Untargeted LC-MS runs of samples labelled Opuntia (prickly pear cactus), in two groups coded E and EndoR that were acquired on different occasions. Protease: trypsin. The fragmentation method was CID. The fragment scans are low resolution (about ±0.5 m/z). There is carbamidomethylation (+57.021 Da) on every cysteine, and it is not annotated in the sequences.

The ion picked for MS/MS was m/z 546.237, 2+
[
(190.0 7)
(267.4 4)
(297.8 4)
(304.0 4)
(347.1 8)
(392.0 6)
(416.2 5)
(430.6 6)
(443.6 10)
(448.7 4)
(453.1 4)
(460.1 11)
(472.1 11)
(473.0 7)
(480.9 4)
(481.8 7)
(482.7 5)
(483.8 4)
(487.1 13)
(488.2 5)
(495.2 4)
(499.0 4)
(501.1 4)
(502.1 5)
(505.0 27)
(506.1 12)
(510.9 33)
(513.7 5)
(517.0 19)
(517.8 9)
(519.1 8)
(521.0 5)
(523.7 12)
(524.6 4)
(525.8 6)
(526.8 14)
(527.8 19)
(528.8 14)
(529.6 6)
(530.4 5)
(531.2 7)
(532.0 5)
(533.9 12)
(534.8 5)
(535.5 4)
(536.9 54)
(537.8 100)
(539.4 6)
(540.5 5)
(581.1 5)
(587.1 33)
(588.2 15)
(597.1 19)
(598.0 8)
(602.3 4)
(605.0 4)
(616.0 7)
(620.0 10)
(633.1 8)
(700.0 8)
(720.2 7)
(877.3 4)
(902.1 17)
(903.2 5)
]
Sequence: (ac)-M(ox)DSLDPAER, confident, 99%
Modifications: acetylation on the N-terminus and oxidation on M1; Elemental formula: C43H70N12O19S; Calculated mass: 1090.4601 Da; Share of listed intensity explained: 32%; Cleavages seen: 5 of 8; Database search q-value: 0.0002; Observed mass: 1090.459 Da; Residues whose order the peaks leave open: D2-S3, P6-A7, E8-R9
Annotated peaks: precursor-H2O^2 (536.9), y5 (587.1), b4 (505.0), y8 (902.1), y5 13C (588.2), b4-H2O (487.1), b4 13C (506.1), y4 (472.1), b5 (620.0), b1 (190.0), b3 (392.0), b4-H2O 13C (488.2), y8 13C (903.2), y2 (304.0)